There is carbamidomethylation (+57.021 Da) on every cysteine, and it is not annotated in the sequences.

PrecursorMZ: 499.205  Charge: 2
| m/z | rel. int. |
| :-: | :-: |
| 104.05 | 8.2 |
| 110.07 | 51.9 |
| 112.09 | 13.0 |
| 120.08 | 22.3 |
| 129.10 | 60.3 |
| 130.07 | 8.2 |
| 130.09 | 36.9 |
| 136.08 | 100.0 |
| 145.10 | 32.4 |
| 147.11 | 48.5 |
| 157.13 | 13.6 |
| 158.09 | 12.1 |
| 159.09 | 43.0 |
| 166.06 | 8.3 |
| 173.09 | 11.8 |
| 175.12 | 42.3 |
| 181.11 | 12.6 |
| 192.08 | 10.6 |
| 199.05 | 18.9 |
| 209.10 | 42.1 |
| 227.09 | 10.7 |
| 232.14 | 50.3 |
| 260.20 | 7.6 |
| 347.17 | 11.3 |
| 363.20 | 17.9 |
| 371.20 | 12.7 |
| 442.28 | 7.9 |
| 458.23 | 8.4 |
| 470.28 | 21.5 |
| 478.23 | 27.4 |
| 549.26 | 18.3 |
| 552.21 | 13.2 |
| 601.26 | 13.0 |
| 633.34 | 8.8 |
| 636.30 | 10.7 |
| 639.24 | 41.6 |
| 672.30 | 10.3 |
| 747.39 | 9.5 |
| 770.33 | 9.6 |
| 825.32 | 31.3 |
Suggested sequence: TAWSCCGR (98%)
Modified residues: only the fixed ones
Molecular formula: C39H60N14O13S2
Monoisotopic mass: 996.3906 Da
Matched intensity: 31%
Bond coverage: 5 of 7
Source protein: Nodal modulator 1 (A0A8R2LWA9)
Interpreted peaks:
ion	m/z
Imm-R-NH3	112.09
a2	145.10
y1-NH3	158.09
Imm-W	159.09
b2	173.09
y1	175.12
y2	232.14
y4	552.21
y5	639.24
y6	825.32
Apparently also in the isolation window: DRVVYGGNSADSTR (3+, m/z 499.58): y3 363.20, b3 371.20, b4 470.28, y4 478.23, y5 549.26, b5 633.34, y6 636.30, b7 747.39

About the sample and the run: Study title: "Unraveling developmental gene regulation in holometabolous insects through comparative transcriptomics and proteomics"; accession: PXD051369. organism=Bombyx mori. Sample details: material: whole animal; time: egg, freshly laid (white); stage: egg. The digest was prepared with trypsin. Instrument: Orbitrap Exploris 480; fragmentation: HCD.